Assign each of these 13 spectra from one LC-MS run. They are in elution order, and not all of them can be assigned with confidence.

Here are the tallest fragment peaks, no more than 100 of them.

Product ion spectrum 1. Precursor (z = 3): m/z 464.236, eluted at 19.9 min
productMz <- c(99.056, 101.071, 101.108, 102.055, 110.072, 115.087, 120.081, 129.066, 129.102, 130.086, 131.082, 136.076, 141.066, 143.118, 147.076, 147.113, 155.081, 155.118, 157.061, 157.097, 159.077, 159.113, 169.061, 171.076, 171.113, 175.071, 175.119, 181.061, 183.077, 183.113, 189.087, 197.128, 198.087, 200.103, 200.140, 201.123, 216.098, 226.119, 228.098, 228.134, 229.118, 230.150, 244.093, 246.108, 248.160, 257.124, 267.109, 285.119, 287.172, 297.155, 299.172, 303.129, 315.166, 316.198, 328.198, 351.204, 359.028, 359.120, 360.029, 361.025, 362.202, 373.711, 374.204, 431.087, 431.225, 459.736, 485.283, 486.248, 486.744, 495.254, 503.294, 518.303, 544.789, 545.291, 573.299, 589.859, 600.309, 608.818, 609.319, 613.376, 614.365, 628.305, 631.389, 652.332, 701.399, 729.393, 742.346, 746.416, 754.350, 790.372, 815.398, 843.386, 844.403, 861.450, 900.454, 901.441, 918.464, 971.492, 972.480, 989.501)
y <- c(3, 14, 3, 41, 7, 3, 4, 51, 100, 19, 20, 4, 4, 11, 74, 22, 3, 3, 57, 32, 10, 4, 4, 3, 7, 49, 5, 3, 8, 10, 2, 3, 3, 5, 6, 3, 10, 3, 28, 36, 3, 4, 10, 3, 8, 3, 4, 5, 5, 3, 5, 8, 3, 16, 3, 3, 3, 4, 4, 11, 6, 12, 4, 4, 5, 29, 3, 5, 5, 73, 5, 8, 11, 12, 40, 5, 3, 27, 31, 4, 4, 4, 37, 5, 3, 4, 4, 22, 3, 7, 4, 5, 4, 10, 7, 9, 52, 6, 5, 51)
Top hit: SSAGVAGDDLRNTK, confident
Mods: none
Calculated mass: 1389.6848 Da
Organism: Sparus aurata
Precursor neutral mass: 1389.686 Da
Specificity: one end was not made by the enzyme
Residues the ladder does not order: none
Marked peaks: 147.113 y1+ +K, 248.160 y2+ +T, 362.202 y3+ +N, 518.303 y4+ +R, 631.389 y5+ +L, 316.198 y5++, 746.416 y6+ +D, 373.711 y6++, 861.450 y7+ +D, 431.225 y7++, 918.464 y8+ +G, 459.736 y8++, 989.501 y9+ +A, 495.254 y9++, 544.789 y10++ +V, 573.299 y11++ +G, 608.818 y12++ +A, 652.332 y13++ +S, 175.071 b2+ +SS, 246.108 b3+ +A, 303.129 b4+ +G, 129.102 y1-H2O+, 130.086 y1-NH3+, 230.150 y2-H2O+, 613.376 y5-H2O+, 614.365 y5-NH3+, 729.393 y6-NH3+, 900.454 y8-H2O+, 901.441 y8-NH3+, 971.492 y9-H2O+, 972.480 y9-NH3+, 486.248 y9-H2O++, 486.744 y9-NH3++, 600.309 y12-NH3++, 157.061 b2-H2O+, 228.098 b3-H2O+, 285.119 b4-H2O+, 147.076 a2+, 101.071 internal-AG-CO, 129.066 internal-AG, 131.082 internal-SA-CO, 141.066 internal-SA-H2O, 143.118 internal-VA-CO, 157.097 internal-GV, 159.077 internal-SA, 171.113 internal-VA, 198.087 internal-NT-H2O, 201.123 internal-DL-CO, 216.098 internal-NT, 228.134 internal-AGV, 229.118 internal-DL, 244.093 internal-AGD, 299.172 internal-AGVA, 315.166 internal-SAGV, 359.120 internal-AGDD, 485.283 internal-LRNT, 101.108 immonium K, 545.291 y10++ M+1, 609.319 y12++ M+1

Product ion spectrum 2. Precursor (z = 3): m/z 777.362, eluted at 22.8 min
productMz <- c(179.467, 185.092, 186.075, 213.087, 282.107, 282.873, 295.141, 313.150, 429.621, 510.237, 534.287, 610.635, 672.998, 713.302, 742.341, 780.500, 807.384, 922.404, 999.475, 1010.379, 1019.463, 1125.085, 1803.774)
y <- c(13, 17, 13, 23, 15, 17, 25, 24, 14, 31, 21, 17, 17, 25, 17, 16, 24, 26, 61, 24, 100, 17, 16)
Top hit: KEPQSNSLDPSQPDGTDSGTAAK, possible
Precursor neutral mass: 2329.064 Da
Marked peaks: 534.287 y6+, 807.384 y9+ +GTD, 922.404 y10+ +D, 1019.463 y11+ +P, 510.237 y11++, 999.475 b9+, 185.092 internal-PS, 213.087 internal-DP, 295.141 internal-PQS-H2O, 313.150 internal-PQS

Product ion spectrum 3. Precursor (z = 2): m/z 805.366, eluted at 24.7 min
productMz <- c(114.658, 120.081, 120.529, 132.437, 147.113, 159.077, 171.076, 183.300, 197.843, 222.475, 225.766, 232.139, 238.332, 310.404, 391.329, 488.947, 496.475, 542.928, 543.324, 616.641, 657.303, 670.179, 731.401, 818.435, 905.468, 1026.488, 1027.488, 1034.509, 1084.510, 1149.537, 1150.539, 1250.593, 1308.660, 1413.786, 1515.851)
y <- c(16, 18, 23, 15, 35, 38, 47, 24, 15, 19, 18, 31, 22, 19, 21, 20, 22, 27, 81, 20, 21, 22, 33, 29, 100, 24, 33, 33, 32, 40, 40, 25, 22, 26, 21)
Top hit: SAGGSTDESSSTPTIGR, confident
Mods: none
Calculated mass: 1608.7227 Da
Organism: Sparus aurata
Precursor neutral mass: 1608.717 Da
Specificity: one end was not made by the enzyme
Residues the ladder does not order: S1-A2, G3-S5, S11-T12, P13-I15, G16-R17
Marked peaks: 232.139 y2+ +GR, 543.324 y5+ +PTI, 731.401 y7+ +ST, 818.435 y8+ +S, 905.468 y9+ +S, 1034.509 y10+ +E, 1149.537 y11+ +D, 1250.593 y12+ +T, 159.077 b2+ +SA, 1150.539 y11+ M+1

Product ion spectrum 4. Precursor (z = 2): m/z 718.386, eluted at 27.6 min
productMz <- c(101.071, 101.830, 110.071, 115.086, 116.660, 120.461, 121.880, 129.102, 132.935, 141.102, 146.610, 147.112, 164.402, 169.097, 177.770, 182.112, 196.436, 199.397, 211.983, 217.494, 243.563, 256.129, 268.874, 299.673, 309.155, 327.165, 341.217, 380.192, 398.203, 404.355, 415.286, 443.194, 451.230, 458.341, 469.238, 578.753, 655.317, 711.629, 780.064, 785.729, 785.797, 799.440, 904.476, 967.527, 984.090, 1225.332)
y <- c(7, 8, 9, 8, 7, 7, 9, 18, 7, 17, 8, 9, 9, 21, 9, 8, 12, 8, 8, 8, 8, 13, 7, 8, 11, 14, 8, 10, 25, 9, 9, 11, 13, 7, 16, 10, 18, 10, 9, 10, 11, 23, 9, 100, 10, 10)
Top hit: APASAAPAPTAAVGQR, probable
Mods: none
Calculated mass: 1434.7579 Da
Organism: Sparus aurata
Precursor neutral mass: 1434.757 Da
Specificity: one end was not made by the enzyme
Residues the ladder does not order: A1-P2, A3-S4, P7-A8, P9-R16
Marked peaks: 799.440 y8+, 967.527 y10+ +PA, 169.097 b2+ +AP, 327.165 b4+ +AS, 398.203 b5+ +A, 469.238 b6+ +A, 309.155 b4-H2O+, 380.192 b5-H2O+, 451.230 b6-H2O+, 141.102 a2+, 256.129 internal-PAS, 101.071 immonium Q

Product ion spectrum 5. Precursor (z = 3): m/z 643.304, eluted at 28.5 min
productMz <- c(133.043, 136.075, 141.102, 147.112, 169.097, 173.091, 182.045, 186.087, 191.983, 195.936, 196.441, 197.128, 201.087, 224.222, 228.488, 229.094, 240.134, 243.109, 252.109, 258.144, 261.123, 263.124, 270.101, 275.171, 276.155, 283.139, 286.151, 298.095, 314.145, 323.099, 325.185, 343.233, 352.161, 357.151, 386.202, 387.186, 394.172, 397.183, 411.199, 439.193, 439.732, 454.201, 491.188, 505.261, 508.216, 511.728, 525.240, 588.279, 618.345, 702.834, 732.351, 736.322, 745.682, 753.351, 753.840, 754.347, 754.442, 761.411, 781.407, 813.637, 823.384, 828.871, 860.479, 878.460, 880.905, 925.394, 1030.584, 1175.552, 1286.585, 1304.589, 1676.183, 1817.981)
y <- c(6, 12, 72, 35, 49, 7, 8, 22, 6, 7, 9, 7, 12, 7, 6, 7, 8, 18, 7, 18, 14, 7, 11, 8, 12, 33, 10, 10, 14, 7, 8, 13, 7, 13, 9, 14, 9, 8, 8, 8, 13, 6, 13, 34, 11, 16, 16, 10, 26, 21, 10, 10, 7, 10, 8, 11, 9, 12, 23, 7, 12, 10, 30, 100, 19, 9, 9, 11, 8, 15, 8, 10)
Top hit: PANNQVEC[Carbamidomethyl]HPYLTQEK, confident
Mods: carbamidomethylation on C8
Calculated mass: 1926.8894 Da
Organism: Sparus aurata
Precursor neutral mass: 1926.890 Da
Residues the ladder does not order: P1-A2, C8-H9, T13-Q14
Marked peaks: 147.112 y1+ +K, 276.155 y2+ +E, 505.261 y4+ +TQ, 618.345 y5+ +L, 781.407 y6+ +Y, 878.460 y7+ +P, 439.732 y7++, 1175.552 y9+ +C[Carbamidomethyl]H, 588.279 y9++, 1304.589 y10+ +E, 823.384 y13++ +NQV, 169.097 b2+ +PA, 283.139 b3+ +N, 397.183 b4+ +N, 525.240 b5+ +Q, 753.351 b7+ +VE, 258.144 y2-H2O+, 386.202 y3-H2O+, 387.186 y3-NH3+, 1286.585 y10-H2O+, 508.216 b5-NH3+, 736.322 b7-NH3+, 753.840 b13-H2O++, 141.102 a2+, 186.087 internal-AN, 229.094 internal-NN, 243.109 internal-NQ, 261.123 internal-PY, 270.101 internal-C[Carbamidomethyl]H-CO, 298.095 internal-C[Carbamidomethyl]H, 357.151 internal-NNQ, 732.351 internal-PYLTQE, 133.043 immonium C(cam), 136.075 immonium Y, 754.347 b13-H2O++ M+1

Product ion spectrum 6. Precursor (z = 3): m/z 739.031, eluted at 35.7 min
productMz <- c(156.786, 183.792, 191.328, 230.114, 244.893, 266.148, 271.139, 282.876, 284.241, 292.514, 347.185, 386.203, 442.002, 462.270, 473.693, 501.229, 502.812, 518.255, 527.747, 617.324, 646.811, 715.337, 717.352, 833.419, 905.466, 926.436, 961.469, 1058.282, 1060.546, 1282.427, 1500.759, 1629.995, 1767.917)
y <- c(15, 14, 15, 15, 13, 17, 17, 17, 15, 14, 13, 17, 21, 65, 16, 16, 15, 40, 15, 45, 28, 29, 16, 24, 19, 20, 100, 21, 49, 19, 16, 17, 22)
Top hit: AAQNSKDPNTQVGACIVNQEK, probable
Mods: none
Calculated mass: 2214.0699 Da
Organism: Sparus aurata
Precursor neutral mass: 2214.071 Da
Residues the ladder does not order: A1-Q3, N4-D7, P8-N9, T10-Q11, G13-A14, C15-I16, N18-K21
Marked peaks: 518.255 y4+, 617.324 y5+ +V, 833.419 y7+ +CI, 961.469 y9+ +GA, 1060.546 y10+ +V, 1500.759 y14+, 271.139 b3+ +AAQ, 715.337 b7+, 926.436 b9+ +PN, 386.203 y3-H2O+, 501.229 y4-NH3+, 230.114 internal-TQ

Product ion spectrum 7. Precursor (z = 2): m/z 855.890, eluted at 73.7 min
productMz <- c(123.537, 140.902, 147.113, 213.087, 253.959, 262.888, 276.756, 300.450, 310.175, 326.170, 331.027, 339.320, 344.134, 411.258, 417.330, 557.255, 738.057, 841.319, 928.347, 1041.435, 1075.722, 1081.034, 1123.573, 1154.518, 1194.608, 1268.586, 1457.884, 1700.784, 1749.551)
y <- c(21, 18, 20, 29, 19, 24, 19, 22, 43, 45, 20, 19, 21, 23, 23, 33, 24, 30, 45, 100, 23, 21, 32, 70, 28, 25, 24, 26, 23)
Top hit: GSSPDIILSGDDEDYK, probable
Mods: none
Calculated mass: 1709.7632 Da
Organism: Sparus aurata
Precursor neutral mass: 1709.765 Da
Specificity: one end was not made by the enzyme
Residues the ladder does not order: G1-I6, G10-D14
Marked peaks: 147.113 y1+ +K, 310.175 y2+ +Y, 841.319 y7+, 928.347 y8+ +S, 1041.435 y9+ +L, 1154.518 y10+ +I, 557.255 b6+, 213.087 internal-PD, 326.170 internal-PDI

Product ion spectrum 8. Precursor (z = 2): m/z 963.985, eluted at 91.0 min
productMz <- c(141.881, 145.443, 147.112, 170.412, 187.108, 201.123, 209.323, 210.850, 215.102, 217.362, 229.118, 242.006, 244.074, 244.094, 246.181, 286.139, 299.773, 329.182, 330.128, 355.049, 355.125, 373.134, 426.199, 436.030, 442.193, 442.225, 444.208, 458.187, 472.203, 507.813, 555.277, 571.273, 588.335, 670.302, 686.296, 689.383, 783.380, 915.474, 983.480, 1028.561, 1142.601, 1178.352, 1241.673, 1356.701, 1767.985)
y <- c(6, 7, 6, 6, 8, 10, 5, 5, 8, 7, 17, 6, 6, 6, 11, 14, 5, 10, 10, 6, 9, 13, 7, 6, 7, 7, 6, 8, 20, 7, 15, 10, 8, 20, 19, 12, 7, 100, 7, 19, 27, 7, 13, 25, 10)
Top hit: VEGADVDVNLPETNIDVK, likely
Precursor neutral mass: 1925.955 Da
Marked peaks: 147.112 y1+ +K, 246.181 y2+ +V, 588.335 y5+ +NID, 689.383 y6+ +T, 915.474 y8+ +PE, 1028.561 y9+ +L, 1142.601 y10+ +N, 1241.673 y11+ +V, 1356.701 y12+ +D, 229.118 b2+ +VE, 286.139 b3+ +G, 472.203 b5+ +AD, 571.273 b6+ +V, 686.296 b7+ +D, 201.123 a2+, 444.208 a5+, 187.108 internal-DV-CO, 215.102 internal-DV, 244.094 internal-GAD, 329.182 internal-TNI, 330.128 internal-DVD, 373.134 internal-EGAD, 442.193 internal-PETN, 442.225 internal-DVNL, 555.277 internal-PETNI, 670.302 internal-PETNID

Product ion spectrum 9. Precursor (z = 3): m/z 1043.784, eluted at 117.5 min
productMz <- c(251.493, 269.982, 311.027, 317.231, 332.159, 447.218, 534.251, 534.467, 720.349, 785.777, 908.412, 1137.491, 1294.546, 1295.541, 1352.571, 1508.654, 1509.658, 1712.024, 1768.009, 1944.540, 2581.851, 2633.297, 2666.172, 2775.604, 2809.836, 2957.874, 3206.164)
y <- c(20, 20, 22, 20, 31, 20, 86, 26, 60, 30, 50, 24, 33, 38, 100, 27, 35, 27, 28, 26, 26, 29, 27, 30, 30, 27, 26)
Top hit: VSYASDGLDGMAGSFYGVGGTNN[Deamidated]GMSVSGNEK, likely; else VSYASDGLDGMAGSFYGVGGTN[Deamidated]NGMSVSGNEK, unlikely
The site of the modification is ambiguous.
Organism: Sparus aurata
Precursor neutral mass: 3128.330 Da
Marked peaks for the leading candidate: 447.218 y4+, 534.251 y5+ +S, 720.349 y7+ +SV, 1137.491 y11+, 1295.541 y13+ +GT, 1352.571 y14+ +G, 1508.654 y16+ +GV, 908.412 b9+, 332.159 b3-H2O+, 1509.658 y16+ M+1

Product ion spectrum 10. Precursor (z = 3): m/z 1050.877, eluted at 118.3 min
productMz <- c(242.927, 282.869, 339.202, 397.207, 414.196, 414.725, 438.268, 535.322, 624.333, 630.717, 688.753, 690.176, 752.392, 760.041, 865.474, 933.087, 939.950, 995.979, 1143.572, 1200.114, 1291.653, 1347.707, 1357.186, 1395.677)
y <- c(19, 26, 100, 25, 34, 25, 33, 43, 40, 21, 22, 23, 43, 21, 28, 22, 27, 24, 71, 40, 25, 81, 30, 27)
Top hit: PIQVGEQLPAVEVQEGEPGNKVAMDQLFK, probable
Mods: none
Calculated mass: 3149.6067 Da
Organism: Sparus aurata
Precursor neutral mass: 3149.609 Da
Specificity: one end was not made by the enzyme
Residues the ladder does not order: P1-Q3, G5-E6, P9-E17, P18-D25, Q26-K29
Marked peaks: 535.322 y4+, 1347.707 y12+, 1143.572 y21++, 1200.114 y22++ +L, 1357.186 y25++ +GEQ, 339.202 b3+ +PIQ, 438.268 b4+ +V, 624.333 b6+ +GE, 752.392 b7+ +Q, 865.474 b8+ +L, 397.207 internal-PAVE, 414.196 internal-QVGE

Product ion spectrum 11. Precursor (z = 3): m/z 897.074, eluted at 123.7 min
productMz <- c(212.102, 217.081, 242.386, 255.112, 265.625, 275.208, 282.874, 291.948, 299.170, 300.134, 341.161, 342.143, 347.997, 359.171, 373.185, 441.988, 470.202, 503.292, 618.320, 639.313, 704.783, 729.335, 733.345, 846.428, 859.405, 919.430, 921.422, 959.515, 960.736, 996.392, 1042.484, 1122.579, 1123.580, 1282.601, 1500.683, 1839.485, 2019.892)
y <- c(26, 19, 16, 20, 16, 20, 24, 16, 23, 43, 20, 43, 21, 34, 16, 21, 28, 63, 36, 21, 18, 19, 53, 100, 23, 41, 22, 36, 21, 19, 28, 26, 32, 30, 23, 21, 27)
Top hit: NPFQQNMLSMSEC[Carbamidomethyl]YILDN[Deamidated]GGNKK, probable
Mods: carbamidomethylation on C13 and deamidation on N18
Calculated mass: 2688.1982 Da
Organism: Sparus aurata
Precursor neutral mass: 2688.200 Da
Residues the ladder does not order: N1-P2, Q4-N6, M7-E12, G19-N21
Marked peaks: 275.208 y2+ +KK, 503.292 y5+ +GGN, 618.320 y6+ +N[Deamidated], 733.345 y7+ +D, 846.428 y8+ +L, 959.515 y9+ +I, 1122.579 y10+ +Y, 1282.601 y11+ +C[Carbamidomethyl], 212.102 b2+ +NP, 359.171 b3+ +F, 729.335 b6+ +QQN, 341.161 b3-H2O+, 342.143 b3-NH3+, 470.202 b4-NH3+, 1042.484 b9-H2O+, 217.081 internal-SE, 373.185 internal-PFQ, 1123.580 y10+ M+1

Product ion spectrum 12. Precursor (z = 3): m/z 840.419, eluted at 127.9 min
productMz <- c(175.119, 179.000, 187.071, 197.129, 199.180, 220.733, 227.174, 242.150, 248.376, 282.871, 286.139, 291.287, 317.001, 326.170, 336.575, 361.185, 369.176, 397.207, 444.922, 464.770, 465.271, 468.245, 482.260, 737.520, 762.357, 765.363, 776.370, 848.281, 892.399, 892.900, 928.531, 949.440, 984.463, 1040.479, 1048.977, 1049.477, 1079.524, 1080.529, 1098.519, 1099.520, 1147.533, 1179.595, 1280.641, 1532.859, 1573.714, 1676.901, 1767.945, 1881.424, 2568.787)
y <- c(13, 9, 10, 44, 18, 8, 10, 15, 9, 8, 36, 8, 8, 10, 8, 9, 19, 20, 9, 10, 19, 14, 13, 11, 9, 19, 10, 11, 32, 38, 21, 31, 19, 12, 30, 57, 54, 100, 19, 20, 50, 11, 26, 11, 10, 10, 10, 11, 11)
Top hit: LLPVEALCEYDTEDGQILRGER, probable
Mods: none
Calculated mass: 2518.2374 Da
Organism: Sparus aurata
Precursor neutral mass: 2518.235 Da
Residues the ladder does not order: A6-L7, C8-E9, Y10-D14, G15-R19, G20-E21
Marked peaks: 175.119 y1+ +R, 361.185 y3+ +GE, 928.531 y8+, 464.770 y8++, 776.370 y13++, 892.399 y15++ +CE, 984.463 y17++ +AL, 1048.977 y18++ +E, 1098.519 y19++ +V, 227.174 b2+ +LL, 1040.479 y18-NH3++, 1573.714 b14-H2O+, 199.180 a2+, 326.170 internal-PVE, 397.207 internal-PVEA, 892.900 y15++ M+1, 1049.477 y18++ M+1

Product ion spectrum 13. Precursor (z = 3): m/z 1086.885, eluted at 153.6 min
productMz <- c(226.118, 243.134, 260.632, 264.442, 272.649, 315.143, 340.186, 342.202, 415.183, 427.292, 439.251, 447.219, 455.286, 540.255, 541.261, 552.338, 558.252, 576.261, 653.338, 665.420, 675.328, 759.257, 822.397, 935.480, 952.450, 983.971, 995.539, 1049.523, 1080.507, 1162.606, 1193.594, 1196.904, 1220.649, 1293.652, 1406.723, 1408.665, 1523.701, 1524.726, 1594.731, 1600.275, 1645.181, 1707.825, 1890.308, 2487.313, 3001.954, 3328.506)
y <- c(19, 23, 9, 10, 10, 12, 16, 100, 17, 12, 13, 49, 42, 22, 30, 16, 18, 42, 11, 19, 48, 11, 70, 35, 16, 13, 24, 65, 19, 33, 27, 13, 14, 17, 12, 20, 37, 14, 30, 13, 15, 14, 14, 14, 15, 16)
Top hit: VLELPIENSPQW[Oxidation]QLADDMLNLFVENEGK via the M+1 peak, likely; else VLELPIENSP[Oxidation]QWQLADDMLNLFVENEGK via the M+1 peak, unlikely
The site of the modification is ambiguous.
Organism: Sparus aurata
Precursor neutral mass: 3257.633 Da (M+1 peak)
Marked peaks for the leading candidate: 447.219 y4+, 576.261 y5+ +E, 675.328 y6+ +V, 822.397 y7+ +F, 935.480 y8+ +L, 1049.523 y9+ +N, 1162.606 y10+ +L, 1293.652 y11+ +M, 1408.665 y12+ +D, 1523.701 y13+ +D, 1594.731 y14+ +A, 1707.825 y15+ +L, 342.202 b3+ +VLE, 455.286 b4+ +L, 552.338 b5+ +P, 665.420 b6+ +I, 995.539 b9+ +ENS, 1220.649 b11+ +PQ, 558.252 y5-H2O+, 427.292 a4+, 226.118 internal-PQ, 243.134 internal-LE, 340.186 internal-ELP, 415.183 internal-LADD, 541.261 internal-PIENS

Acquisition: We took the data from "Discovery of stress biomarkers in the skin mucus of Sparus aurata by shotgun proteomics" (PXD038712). The sample is from Sparus aurata. Experimental condition: material: skin mucus; treatment: hypoxia. Protease: trypsin. The measurements were made on Q Exactive.